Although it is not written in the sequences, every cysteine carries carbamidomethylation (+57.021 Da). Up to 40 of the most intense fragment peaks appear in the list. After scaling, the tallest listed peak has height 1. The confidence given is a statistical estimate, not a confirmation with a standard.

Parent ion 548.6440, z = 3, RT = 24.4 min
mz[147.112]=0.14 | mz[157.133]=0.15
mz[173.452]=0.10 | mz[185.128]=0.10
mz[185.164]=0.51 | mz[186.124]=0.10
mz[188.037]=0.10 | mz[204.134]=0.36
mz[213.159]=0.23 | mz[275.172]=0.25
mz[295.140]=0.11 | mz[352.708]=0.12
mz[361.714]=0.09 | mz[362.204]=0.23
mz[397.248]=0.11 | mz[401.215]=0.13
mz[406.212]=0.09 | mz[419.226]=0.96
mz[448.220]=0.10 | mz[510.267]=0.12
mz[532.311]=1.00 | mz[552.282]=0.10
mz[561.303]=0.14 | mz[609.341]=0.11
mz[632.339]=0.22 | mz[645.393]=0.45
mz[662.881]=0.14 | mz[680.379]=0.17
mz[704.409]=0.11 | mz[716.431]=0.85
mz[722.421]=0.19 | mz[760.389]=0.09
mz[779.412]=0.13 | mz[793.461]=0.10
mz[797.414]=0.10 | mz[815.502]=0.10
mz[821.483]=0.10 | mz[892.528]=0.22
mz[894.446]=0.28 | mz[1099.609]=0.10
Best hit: LVKP[Oxidation]CQSVAILGSAGK
Confidence: possible
Not ruled out: none found
Observed mass: 1642.910 Da
Ions assigned: 147.11 = y1 | 157.13 = int. AI-CO | 185.13 = int. AI | 185.16 = a2 | 186.12 = y2-H2O | 204.13 = y2 | 213.16 = b2 | 275.17 = y3 | 362.20 = y4 | 401.22 = y5-H2O | 406.21 = b7-H2O(2+) | 419.23 = y5 | 532.31 = y6 | 645.39 = y7 | 716.43 = y8 | 815.50 = y9

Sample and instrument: Organism of origin: Fusobacterium nucleatum subsp. nucleatum ATCC 23726. Sample conditions: strain: ATCC 23726. Cleavage enzyme: trypsin. The fragmentation method was HCD, and the measurements were made on Orbitrap Fusion.